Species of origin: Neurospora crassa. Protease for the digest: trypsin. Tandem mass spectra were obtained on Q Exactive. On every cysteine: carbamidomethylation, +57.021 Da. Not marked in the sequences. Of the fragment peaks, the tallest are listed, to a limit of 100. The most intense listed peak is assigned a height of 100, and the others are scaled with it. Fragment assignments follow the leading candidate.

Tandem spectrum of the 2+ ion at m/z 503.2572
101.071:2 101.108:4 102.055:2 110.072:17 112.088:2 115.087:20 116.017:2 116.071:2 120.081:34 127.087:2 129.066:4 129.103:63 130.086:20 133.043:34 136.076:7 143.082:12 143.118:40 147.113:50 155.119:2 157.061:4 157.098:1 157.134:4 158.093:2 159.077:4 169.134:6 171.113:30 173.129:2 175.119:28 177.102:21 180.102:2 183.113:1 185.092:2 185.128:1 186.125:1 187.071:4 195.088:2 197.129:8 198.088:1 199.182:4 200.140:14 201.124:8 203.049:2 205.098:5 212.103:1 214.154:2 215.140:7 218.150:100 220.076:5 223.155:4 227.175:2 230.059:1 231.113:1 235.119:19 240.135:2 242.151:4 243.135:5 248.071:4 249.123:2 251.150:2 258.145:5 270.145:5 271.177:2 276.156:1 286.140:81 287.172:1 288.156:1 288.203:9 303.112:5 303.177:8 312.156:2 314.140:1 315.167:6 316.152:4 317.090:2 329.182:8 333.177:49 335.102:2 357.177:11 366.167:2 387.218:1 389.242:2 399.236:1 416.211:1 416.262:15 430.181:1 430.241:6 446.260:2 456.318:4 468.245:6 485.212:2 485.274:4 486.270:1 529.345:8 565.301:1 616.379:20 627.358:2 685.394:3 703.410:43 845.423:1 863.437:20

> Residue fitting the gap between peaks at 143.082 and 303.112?
Gap 160.030: cysteine (C) with carbamidomethylation, residue mass 160.031.

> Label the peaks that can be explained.
703.410 [y6], 133.043 [Imm-C(cam)], 175.119 [y1], 115.087 [a2], 863.437 [y7], 616.379 [y5], 416.262 [y3], 143.082 [b2], 529.345 [y4], 303.177 [y2], 303.112 [b3], 685.394 [y6-H2O], 158.093 [y1-NH3], 101.071 [Imm-Q], 112.088 [Imm-R-NH3], 399.236 [y3-NH3], 845.423 [y7-H2O]

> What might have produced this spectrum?
  AACSSLLQR (0.90)

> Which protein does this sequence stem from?
Translocation protein (NCU02681, Q7SH48), residues 100 to 108.

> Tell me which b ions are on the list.
b2 and b3.

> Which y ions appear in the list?
y1, y2, y3, y4, y5, y6 and y7.

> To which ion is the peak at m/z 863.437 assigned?
The ion observed at m/z 863.437 is y7. It represents the last 7 residues (CSSLLQR), charge 1+.